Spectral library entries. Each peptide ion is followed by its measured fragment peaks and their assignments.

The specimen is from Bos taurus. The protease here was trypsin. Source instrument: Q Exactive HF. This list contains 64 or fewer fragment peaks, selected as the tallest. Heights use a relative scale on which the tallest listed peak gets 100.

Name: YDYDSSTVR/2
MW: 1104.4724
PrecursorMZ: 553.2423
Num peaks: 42
84.045 2
84.081 7
86.097 19
88.040 2 imm(D)
101.071 4
110.071 3
115.391 2
116.211 2
129.102 9
130.086 3
136.066 1
136.076 100 imm(Y)
147.113 6
175.119 10 y1
185.055 2
189.087 3 int. ST
199.071 2
200.103 4
201.123 3 int. TV
207.113 3
212.967 8
218.150 2
228.134 3
233.092 13
237.124 3
244.166 3
251.102 26 a2
256.092 3
279.097 26 b2
375.235 2 y3
458.295 3
462.263 8 y4
549.297 27 y5
575.352 5
606.355 2
638.310 5
664.324 19 y6
704.394 4
751.400 4
827.387 32 y7
865.594 3
942.409 14 y8
Conf.: confident, 99%

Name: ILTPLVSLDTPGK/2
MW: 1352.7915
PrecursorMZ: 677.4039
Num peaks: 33
107.279 15
110.072 25
120.081 42
129.102 42 y1-H2O
136.076 19
171.655 18
173.128 19
183.149 36 int. PL-CO
185.165 21
199.180 85 a2
211.144 55 int. PL
211.242 16
212.957 37
227.175 100 b2
267.117 17
301.188 53 y3
303.566 19
310.211 24 b3-H2O
316.972 17
328.222 32 b3
402.233 18 y4
513.796 42 y10++
555.312 39 y11-H2O++
564.318 34 y11++
630.344 18 y6
638.146 16
663.559 19
717.378 72 y7
816.445 54 y8
888.034 19
929.536 26 y9
1026.583 100 y10
1127.630 23 y11
Conf.: confident, 99%